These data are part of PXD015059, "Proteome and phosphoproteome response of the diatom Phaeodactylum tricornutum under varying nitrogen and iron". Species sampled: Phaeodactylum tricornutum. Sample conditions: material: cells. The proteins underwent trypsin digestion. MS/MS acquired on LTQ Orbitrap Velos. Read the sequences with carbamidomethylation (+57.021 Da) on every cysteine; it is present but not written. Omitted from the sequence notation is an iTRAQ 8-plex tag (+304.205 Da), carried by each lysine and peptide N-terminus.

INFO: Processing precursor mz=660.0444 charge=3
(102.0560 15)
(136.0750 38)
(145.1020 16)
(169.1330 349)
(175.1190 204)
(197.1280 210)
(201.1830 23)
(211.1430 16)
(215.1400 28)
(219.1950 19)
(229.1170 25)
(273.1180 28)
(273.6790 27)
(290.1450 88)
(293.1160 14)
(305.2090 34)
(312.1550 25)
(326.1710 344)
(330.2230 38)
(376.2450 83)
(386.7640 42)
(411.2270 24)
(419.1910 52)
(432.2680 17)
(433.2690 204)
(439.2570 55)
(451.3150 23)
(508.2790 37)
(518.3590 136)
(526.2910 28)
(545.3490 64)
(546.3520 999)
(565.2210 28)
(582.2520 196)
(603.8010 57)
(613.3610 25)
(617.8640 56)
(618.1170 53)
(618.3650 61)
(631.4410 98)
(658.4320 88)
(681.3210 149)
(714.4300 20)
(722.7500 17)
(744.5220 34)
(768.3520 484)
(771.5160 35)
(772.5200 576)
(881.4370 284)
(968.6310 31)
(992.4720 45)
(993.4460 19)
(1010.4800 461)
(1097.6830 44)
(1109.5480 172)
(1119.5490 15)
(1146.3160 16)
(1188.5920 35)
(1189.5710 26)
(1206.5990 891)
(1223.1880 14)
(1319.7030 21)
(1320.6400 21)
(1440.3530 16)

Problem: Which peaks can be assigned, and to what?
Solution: 175.1190 [y(1)] | 290.1450 [y(2)] | 419.1910 [y(3)] | 582.2520 [y(4)] | 681.3210 [y(5)] | 768.3520 [y(6)] | 881.4370 [y(7)] | 1010.4800 [y(8)] | 1109.5480 [y(9)] | 1206.5990 [y(10)] | 603.8010 [y(10)++] | 1319.7030 [y(11)] | 376.2450 [b(1)] | 433.2690 [b(2)] | 546.3520 [b(3)] | 772.5200 [b(5)] | 968.6310 [b(7)] | 1097.6830 [b(8)] | 273.1180 [y(2)-NH3] | 565.2210 [y(4)-NH3] | 992.4720 [y(8)-H2O] | 993.4460 [y(8)-NH3] | 1188.5920 [y(10)-H2O] | 1189.5710 [y(10)-NH3] | 518.3590 [a(3)] | 169.1330 [int. PV-CO] | 197.1280 [int. PV] | 211.1430 [int. IP] | 229.1170 [int. VE] | 326.1710 [int. PVE] | 439.2570 [int. IPVE] | 102.0560 [immonium E] | 136.0750 [immonium Y]

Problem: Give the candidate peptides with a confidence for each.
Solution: AGLIIPVEISVYEDR
Confidence: very strong, 99%

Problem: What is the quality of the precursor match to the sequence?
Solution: The computed m/z is 660.0436; the error is therefore +1.2 ppm.

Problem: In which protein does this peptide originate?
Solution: Large ribosomal subunit protein uL11c (rpl11, A0T0C2), residues 50 to 64.